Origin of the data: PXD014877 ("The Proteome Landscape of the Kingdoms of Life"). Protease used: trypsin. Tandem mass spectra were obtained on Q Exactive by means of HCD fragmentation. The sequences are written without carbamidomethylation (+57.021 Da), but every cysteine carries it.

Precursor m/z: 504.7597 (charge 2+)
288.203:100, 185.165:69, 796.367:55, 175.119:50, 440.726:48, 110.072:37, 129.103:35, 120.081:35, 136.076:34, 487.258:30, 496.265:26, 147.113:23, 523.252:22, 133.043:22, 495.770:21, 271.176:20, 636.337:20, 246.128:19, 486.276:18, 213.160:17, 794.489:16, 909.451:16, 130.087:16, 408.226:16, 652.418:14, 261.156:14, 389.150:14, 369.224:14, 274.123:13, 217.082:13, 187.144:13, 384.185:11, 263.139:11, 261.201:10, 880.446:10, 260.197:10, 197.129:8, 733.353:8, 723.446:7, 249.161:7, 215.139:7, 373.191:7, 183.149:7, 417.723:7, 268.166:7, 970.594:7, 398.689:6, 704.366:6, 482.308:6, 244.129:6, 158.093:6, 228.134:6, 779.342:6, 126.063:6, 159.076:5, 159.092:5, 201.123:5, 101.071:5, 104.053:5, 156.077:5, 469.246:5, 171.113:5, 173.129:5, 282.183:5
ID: VLCIDFNK - 0.90
Calculated monoisotopic mass: 1007.5110 Da; Precursor mass error: -6.1 ppm; Intensity explained: 38%; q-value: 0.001; Protein's organism: Gallus gallus; Observed mass: 1007.505 Da; Cleavage: one end was not made by the enzyme; Residues whose order the peaks leave open: none
Peak annotations: y1 147.113, y2 261.156, y3 408.226, y4 523.252, y5 636.337, y6 796.367, y6++ 398.689, y7 909.451, b2 213.160, b3 373.191, b4 486.276, y1-H2O 129.103, y1-NH3 130.087, y2-NH3 244.129, y6-NH3 779.342, a2 185.165, int(CID) 389.150, imm(F) 120.081, imm(C(cam)) 133.043